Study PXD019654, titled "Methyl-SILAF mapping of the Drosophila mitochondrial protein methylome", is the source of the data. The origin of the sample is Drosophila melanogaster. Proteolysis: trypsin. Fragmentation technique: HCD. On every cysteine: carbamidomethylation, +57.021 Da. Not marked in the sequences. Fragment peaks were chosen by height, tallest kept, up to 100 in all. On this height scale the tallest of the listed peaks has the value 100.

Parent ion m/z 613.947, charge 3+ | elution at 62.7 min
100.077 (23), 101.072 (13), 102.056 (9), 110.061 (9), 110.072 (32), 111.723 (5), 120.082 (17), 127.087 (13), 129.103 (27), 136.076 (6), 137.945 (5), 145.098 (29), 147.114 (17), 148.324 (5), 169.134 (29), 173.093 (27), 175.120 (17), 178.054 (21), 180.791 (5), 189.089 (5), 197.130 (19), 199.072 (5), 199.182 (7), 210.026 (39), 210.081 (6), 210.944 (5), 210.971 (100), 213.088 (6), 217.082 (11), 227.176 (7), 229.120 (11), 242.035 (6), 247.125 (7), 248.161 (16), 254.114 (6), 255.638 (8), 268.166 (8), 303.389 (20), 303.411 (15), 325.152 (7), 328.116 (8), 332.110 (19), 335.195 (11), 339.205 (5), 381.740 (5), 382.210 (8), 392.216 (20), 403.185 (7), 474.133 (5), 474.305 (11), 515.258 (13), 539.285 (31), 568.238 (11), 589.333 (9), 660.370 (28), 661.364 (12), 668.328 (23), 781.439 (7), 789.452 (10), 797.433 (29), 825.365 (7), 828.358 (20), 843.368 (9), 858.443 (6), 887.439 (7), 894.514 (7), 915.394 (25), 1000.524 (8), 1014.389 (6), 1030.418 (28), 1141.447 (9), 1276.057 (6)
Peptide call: ATPVANQQDSCEFGSTK
Confidence: 0.99
Mods: only the fixed ones; Calculated mass: 1838.8105 Da; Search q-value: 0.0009; Specificity: one end was not made by the enzyme; Residues the ladder does not order: A1-T2, P3-Q8
Fragment matches: {"101.072": "imm. Q", "102.056": "imm. E", "120.082": "imm. F", "129.103": "y1-H2O", "145.098": "a2", "147.114": "y1", "173.093": "b2", "248.161": "y2", "268.166": "int PVA", "335.195": "y3", "382.210": "int PVAN", "392.216": "y4", "539.285": "y5", "668.328": "y6", "825.365": "y15-H2O 2+", "828.358": "y7", "915.394": "y8", "1030.418": "y9", "1141.447": "y10-NH3"}